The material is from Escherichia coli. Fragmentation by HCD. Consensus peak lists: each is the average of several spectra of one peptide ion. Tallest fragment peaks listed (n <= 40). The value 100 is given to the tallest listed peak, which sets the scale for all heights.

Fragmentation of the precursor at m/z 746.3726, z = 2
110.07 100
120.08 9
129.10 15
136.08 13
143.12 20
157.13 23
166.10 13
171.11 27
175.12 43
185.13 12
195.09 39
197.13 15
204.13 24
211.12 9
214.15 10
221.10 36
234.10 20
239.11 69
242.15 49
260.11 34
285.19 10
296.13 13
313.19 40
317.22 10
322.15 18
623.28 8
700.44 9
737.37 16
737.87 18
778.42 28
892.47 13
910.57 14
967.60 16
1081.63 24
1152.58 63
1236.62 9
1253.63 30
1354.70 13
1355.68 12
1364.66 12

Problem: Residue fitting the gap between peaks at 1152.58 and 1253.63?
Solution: A gap of 101.05 fits threonine (T), residue mass 101.05.

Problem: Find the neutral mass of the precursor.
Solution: It comes to 1490.731 Da, via (m/z − 1.00728) × 2.

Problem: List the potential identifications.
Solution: HTTPYGLVWFDR (confident, 99%)

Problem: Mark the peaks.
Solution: 175.12 [y1 +R], 892.47 [y7], 1152.58 [y9 +PY], 1253.63 [y10 +T], 239.11 [b2 +HT], 221.10 [b2-H2O], 322.15 [b3-H2O], 211.12 [a2], 737.37 [precursor-H2O^2], 143.12 [int(GL-CO)], 171.11 [int(GL)], 110.07 [imm(H)], 120.08 [imm(F)], 136.08 [imm(Y)], 737.87 [precursor-H2O^2 M+1]